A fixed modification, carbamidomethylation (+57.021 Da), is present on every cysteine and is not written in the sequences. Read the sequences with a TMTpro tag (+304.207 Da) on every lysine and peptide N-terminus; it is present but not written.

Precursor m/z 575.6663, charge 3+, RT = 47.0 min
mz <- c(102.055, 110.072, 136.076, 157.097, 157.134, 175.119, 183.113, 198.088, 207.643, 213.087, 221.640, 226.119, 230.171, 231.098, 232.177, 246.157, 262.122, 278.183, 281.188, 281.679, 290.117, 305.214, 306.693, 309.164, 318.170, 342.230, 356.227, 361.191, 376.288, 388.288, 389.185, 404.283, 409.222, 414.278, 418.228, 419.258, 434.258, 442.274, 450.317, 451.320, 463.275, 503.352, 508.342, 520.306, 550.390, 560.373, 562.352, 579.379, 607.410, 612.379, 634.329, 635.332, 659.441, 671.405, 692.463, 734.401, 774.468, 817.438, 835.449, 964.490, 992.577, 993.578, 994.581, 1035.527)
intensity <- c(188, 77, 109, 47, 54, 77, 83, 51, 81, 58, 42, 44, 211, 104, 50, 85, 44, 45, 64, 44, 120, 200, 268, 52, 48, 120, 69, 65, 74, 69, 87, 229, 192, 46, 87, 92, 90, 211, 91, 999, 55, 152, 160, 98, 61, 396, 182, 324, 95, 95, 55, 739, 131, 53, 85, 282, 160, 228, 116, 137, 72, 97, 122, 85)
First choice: HLGVVDEYGK (confidence 99%)
Molecular formula: C66[13C]14H127N15[15N]4O22; Monoisotopic mass: 1723.9754 Da; Matched intensity: 30%; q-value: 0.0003; Measured neutral mass: 1723.977 Da; Order taken from the database: V5-D6
Peak labels: 102.055 [imm E], 110.072 [imm H], 136.076 [imm Y], 221.640 [b1(2+)], 278.183 [b2(2+)], 305.214 [tag ion], 306.693 [b3(2+)], 356.227 [b4(2+)], 414.278 [a1], 442.274 [b1], 451.320 [y1], 463.275 [b6(2+)], 508.342 [y2], 612.379 [b3], 671.405 [y3]
Likely also present: NTDVTEAIQK (3+), giving 520.306 [b2], 579.379 [y2], 635.332 [b3], 692.463 [y3], 734.401 [b4], 835.449 [b5], 964.490 [b6], 1035.527 [b7]

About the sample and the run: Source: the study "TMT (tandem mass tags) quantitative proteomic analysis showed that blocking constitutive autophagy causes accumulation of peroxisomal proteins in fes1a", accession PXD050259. Sample from Arabidopsis thaliana. Sample conditions: material: seedlings; medium: MS solid medium. The peptides come from proteins digested with trypsin. The peptide ions were fragmented by HCD; the mass spectrometer was Q Exactive HF.